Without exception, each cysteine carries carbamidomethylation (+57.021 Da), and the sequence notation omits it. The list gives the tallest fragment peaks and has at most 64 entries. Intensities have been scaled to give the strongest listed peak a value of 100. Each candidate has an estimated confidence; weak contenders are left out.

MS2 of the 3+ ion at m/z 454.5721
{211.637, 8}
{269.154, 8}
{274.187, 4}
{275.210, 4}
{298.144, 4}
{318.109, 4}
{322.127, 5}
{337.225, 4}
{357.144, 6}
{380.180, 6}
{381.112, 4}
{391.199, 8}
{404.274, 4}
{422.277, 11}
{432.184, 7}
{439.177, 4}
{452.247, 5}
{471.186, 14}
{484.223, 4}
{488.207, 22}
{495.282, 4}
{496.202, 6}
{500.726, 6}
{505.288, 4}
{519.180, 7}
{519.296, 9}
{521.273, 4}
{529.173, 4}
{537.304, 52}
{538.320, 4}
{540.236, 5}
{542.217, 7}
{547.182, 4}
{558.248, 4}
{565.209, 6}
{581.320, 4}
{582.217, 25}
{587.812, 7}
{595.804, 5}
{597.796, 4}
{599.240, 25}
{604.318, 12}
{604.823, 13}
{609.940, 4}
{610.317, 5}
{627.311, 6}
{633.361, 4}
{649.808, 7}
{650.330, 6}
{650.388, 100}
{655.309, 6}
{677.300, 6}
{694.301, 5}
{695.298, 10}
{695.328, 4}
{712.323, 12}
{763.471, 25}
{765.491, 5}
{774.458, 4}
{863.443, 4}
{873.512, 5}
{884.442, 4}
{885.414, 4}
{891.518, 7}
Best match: GPSDNQLIDFKK - possible, 50%; alternatively GPSDNQILDFKK - possible, 50%
Leucine and isoleucine cannot be told apart here.
Neutral mass: 1360.694 Da
Peaks accounted for under the best match: 269.154 is y(4)++ | 275.210 is y(2)+ | 357.144 is b(4)+ | 391.199 is DFK internal | 422.277 is y(3)+ | 471.186 is b(5)+ | 519.296 is y(4)-H2O+ | 537.304 is y(4)+ | 542.217 is PSDNQ internal | 582.217 is b(6)-NH3+ | 595.804 is y(10)-NH3++ | 599.240 is b(6)+ | 604.318 is y(10)++ | 604.823 is y(10)++ iso1 | 633.361 is y(5)-NH3+ | 650.388 is y(5)+ | 655.309 is PSDNQL internal | 695.298 is b(7)-NH3+ | 712.323 is b(7)+ | 763.471 is y(6)+ | 873.512 is y(7)-H2O+ | 891.518 is y(7)+

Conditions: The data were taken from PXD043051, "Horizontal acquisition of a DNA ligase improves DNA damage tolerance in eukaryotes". Species sampled: Adineta vaga. Conditions of this sample: material: whole animal soluble protein extract. Enzyme used for proteolysis: trypsin. The spectra were recorded on timsTOF Pro.